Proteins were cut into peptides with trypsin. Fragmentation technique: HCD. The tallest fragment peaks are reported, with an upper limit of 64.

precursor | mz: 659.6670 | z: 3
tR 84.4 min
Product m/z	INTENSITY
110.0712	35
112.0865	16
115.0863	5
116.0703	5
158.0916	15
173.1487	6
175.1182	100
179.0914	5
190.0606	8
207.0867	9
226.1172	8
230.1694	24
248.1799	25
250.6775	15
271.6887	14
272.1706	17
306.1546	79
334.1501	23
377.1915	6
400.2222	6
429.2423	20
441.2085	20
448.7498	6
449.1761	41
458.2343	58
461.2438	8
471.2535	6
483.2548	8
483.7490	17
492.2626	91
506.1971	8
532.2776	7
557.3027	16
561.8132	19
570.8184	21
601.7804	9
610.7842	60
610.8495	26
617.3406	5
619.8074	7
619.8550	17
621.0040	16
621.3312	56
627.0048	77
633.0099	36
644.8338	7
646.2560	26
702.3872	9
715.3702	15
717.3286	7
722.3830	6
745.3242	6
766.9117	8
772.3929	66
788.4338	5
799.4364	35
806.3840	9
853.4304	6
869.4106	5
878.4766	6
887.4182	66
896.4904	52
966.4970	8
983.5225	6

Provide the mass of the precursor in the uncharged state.
Taking the proton mass 1.00728 off the m/z and then multiplying by 3 gives 1975.979 Da.

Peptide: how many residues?
Length: 17 residues.

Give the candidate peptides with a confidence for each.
{"[TMT6plex]-RREGEGS[Phospho]PPGALGGATR": "firm"}

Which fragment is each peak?
175.1182 → y1
492.2626 → b7-H3PO4++
627.0048 → precursor-H3PO4+++
896.4904 → y10
799.4364 → y9
230.1694 → whole tag
429.2423 → b5++
557.3027 → y6-NH3
112.0865 → imm. R-NH3
158.0916 → y1-NH3
271.6887 → b2++
702.3872 → y8
766.9117 → b14-H3PO4++
226.1172 → internal PGA
483.2548 → y11-H3PO4++
461.2438 → y5
448.7498 → y10++
878.4766 → y10-H2O
400.2222 → y9++
983.5225 → b7-H3PO4

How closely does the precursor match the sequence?
A theoretical m/z of 659.6670 puts the error at 0.0 ppm.

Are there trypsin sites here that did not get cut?
Uncut after R1 and R2; total 2.